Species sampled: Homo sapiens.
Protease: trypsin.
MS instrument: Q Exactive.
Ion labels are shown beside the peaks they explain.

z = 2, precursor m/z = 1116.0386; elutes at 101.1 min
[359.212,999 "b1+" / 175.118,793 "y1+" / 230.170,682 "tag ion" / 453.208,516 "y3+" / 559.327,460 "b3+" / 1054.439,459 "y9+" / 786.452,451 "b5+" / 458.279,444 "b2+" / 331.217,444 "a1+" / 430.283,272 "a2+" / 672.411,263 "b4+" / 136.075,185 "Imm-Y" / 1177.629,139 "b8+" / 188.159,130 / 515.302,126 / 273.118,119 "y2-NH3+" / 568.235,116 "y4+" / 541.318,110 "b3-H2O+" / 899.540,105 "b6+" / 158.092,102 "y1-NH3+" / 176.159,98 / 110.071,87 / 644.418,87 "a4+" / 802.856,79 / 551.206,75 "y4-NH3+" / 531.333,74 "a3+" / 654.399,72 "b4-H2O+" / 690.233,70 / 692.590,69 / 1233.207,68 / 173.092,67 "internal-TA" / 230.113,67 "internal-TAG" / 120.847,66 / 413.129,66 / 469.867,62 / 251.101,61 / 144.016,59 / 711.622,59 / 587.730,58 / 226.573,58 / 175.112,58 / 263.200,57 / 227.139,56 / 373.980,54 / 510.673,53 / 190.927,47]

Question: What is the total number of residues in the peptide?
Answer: 17 amino acid residues.

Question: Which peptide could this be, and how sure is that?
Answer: (+229.16)-EVTLNLYDTAGQEDYDR
Estimated probability: 99%
Competing matches: n/a

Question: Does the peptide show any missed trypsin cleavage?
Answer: No, none.

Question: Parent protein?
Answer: Rho-related GTP-binding protein RhoF (RHOF, Q9HBH0), residues 66 to 82.